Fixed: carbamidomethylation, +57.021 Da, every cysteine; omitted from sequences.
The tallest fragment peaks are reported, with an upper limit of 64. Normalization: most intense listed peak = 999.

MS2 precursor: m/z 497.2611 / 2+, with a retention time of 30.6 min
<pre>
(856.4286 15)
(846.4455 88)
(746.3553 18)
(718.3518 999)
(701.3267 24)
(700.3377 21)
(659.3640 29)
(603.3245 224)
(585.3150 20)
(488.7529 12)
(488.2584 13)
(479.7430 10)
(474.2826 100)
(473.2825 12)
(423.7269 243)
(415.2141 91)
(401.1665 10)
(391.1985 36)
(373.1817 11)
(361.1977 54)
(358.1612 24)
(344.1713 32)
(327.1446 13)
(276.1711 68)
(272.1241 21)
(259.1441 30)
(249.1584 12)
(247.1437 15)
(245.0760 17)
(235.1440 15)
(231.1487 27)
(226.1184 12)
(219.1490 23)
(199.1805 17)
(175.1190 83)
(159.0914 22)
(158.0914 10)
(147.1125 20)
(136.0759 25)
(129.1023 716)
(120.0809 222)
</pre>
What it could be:
1) FKDELWR, probability 0.99
Modified residues: none
Calculated monoisotopic mass: 992.5080 Da
Intensity explained: 70%
Order not shown by the fragments: none
Marked peaks: 718.3518 = y5, 423.7269 = y6++, 603.3245 = y4, 120.0809 = imm. F, 474.2826 = y3, 415.2141 = y6-NH3++, 846.4455 = y6, 175.1190 = y1, 276.1711 = b2, 361.1977 = y2, 391.1985 = b3, 344.1713 = y2-NH3, 259.1441 = b2-NH3, 701.3267 = y5-NH3, 358.1612 = int DEL, 159.0914 = imm. W, 700.3377 = y5-H2O, 585.3150 = y4-H2O, 245.0760 = int DE, 488.2584 = prec-H2O++, 488.7529 = prec-NH3++, 158.0914 = y1-NH3

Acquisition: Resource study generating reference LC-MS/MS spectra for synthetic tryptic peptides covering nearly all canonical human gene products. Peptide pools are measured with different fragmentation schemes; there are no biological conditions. Recorded for this sample: run type: standard. MS2 fragmentation method: HCD. Source: synthetic peptides.